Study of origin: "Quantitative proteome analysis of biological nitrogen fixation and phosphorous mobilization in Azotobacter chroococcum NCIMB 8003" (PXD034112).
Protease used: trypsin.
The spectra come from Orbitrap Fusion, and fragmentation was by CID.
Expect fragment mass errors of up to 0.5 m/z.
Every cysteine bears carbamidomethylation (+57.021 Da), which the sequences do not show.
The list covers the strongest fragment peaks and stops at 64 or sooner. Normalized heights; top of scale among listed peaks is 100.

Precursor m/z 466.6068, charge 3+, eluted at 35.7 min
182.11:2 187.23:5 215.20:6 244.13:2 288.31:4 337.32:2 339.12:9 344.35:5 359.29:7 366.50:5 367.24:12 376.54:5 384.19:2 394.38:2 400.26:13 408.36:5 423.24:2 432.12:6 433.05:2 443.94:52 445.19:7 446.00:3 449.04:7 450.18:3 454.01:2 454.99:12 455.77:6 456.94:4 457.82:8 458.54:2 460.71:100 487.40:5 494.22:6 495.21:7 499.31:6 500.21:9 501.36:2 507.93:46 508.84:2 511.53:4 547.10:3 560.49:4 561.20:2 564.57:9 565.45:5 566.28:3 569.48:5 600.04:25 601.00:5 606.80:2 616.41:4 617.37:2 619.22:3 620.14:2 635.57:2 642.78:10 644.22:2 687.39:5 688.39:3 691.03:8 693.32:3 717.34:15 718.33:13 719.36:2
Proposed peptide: QAALQAQAEKLAR
ID confidence: 0.99
Elemental formula: C59H104N20O19; Calculated mass: 1396.7787 Da; Precursor error: +14.2 ppm; Explained intensity: 53%; Precursor neutral mass: 1396.799 Da
Identified fragments:
359.29 y3
487.40 y4
616.41 y5
687.39 y6
443.94 y8 2+
507.93 y9 2+
339.12 y9 3+
564.57 y10 2+
600.04 y11 2+
384.19 b4
367.24 b4-NH3
460.71 p-H2O 3+
617.37 y5 M+1
688.39 y6 M+1